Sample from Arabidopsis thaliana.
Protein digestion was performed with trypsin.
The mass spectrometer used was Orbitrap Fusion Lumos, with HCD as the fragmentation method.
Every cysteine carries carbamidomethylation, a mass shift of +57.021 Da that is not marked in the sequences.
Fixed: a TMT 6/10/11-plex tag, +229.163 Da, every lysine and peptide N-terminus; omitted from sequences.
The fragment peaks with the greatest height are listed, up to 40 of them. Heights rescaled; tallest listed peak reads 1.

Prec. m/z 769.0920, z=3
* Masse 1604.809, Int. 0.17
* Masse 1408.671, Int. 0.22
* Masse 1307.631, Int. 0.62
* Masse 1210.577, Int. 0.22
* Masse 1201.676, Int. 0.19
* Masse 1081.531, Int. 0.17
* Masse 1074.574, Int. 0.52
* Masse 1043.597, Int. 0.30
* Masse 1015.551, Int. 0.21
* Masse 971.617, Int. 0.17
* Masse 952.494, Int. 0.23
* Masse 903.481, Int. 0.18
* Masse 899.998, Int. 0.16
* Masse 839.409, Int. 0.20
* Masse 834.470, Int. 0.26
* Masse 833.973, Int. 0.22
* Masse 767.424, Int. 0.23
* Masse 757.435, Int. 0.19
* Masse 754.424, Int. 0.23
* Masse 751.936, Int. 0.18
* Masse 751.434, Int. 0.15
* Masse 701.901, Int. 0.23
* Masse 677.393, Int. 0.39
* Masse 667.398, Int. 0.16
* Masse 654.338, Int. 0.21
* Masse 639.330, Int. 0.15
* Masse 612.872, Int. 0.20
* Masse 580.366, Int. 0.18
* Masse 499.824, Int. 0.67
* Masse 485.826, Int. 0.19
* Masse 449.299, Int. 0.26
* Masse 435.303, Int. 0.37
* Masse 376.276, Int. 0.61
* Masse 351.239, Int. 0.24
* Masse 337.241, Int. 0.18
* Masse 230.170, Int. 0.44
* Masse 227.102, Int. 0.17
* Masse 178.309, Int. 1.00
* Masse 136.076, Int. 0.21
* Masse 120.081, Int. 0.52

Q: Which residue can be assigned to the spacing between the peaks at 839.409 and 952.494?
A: A gap of 113.085 fits leucine or isoleucine (L/I), residue mass 113.084.

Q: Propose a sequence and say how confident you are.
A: NKPVTPEELAEMIYGR 99%

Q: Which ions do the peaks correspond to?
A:
136.076  Imm-Y
230.170  cleaved tag
351.239  b2++
449.299  b4++
499.824  b5++
612.872  b7++
639.330  y5
677.393  b8++
833.973  b11++
834.470  b11++ isotope
839.409  y7
952.494  y8
1081.531  y9
1210.577  y10
1307.631  y11
1408.671  y12
1604.809  y14

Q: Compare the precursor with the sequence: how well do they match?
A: Theoretical m/z = 769.0924, thus error = -0.5 ppm.

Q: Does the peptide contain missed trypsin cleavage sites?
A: It has none.

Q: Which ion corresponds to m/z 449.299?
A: The ion observed at m/z 449.299 is b4++. It represents the first 4 residues (NKPV), charge 2+.

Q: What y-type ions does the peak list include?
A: y5, y7, y8, y9, y10, y11, y12 and y14.